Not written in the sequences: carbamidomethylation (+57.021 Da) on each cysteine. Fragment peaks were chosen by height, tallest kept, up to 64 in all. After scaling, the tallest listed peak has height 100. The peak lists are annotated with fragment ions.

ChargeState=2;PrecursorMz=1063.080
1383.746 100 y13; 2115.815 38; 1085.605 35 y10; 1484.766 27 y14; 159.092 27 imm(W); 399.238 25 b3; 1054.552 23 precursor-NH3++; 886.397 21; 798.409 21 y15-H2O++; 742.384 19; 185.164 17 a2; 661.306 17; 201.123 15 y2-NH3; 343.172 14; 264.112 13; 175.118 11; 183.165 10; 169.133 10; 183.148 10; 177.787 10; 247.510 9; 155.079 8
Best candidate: LVWLETPSNPTLQVTDIAK
Conf.: 0.60
Observed mass: 2124.145 Da

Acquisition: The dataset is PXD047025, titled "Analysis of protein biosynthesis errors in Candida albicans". The biological source of the sample is Candida albicans. Sample conditions: strain: T0; genotype: wild type; material: cells; medium: YPD; time: exponential phase (OD 1.0-1.5). Digestion enzyme: trypsin. What were the spectra measured on? Q Exactive.